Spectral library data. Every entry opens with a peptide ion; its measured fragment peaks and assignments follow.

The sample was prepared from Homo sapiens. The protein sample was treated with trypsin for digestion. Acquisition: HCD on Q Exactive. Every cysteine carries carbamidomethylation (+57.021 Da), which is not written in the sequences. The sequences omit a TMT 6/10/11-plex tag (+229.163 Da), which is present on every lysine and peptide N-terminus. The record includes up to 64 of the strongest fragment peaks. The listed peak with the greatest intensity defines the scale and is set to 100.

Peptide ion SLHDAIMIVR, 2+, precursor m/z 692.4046
104.053 5 imm(M)
110.072 49 imm(H)
112.087 6 imm(R-NH3)
116.071 6
120.081 13
136.076 18
157.133 5
158.093 10 y1-NH3
173.150 6
175.119 64 y1
175.156 8
179.048 6
186.154 6
188.160 14
230.170 100 whole tag
248.181 68
253.093 8 internal HD
257.161 12 y2-NH3
273.214 5
274.187 6 y2
289.207 12 a1
312.179 21
315.259 5
316.169 6 internal AIM
317.203 35 b1
341.690 39
343.254 6
345.198 8
363.211 5
370.245 5 y3-NH3
376.276 26
377.208 70 b5^2
402.293 11 a2
419.754 18
430.287 20 b2
433.299 5
433.750 29 b6^2
437.216 7 internal LHDA
473.331 6
488.322 5
499.271 7 b7^2
518.312 5 y4
539.353 7 a3
545.316 4
548.325 4
567.346 8 b3
659.908 5
681.340 6
682.372 37 b4
684.399 7
702.434 56 y6
753.408 23 b5
817.460 15 y7
866.495 16 b6
875.422 8
954.520 20 y8
997.530 13 b7
1067.591 6
1068.608 6
1154.639 9
1208.657 5
1209.662 8
1225.677 15
1226.676 38
Certainty: secure, 99%